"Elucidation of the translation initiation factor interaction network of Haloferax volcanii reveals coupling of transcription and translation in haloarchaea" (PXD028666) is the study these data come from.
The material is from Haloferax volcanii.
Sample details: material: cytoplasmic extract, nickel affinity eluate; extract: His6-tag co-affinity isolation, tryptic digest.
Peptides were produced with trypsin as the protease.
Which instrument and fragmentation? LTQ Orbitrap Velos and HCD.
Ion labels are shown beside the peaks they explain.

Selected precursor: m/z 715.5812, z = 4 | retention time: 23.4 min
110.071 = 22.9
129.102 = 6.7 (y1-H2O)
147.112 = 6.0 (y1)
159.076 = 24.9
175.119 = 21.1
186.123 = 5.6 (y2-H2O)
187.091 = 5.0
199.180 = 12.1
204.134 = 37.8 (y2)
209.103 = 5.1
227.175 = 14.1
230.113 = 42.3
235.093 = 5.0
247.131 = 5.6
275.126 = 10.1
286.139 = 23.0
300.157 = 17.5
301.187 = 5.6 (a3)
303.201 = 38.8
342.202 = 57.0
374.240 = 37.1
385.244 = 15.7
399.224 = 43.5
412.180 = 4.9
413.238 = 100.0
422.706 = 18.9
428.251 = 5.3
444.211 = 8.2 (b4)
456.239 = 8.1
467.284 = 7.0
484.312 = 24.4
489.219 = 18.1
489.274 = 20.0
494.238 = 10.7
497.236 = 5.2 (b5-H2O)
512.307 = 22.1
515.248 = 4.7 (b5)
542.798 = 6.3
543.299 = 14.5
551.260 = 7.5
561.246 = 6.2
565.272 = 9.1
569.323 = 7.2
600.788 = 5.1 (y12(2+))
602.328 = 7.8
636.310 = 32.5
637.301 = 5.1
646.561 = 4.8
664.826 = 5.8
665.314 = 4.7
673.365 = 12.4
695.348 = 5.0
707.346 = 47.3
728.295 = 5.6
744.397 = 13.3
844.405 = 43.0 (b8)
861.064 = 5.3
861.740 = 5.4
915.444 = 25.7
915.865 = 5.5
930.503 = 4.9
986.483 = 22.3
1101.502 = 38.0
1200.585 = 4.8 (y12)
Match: QSLDALESEEAELEDDAEDLPEVAGGK
Confidence: 60%
Could also be: other (prob. 40%)
Observed mass: 2858.296 Da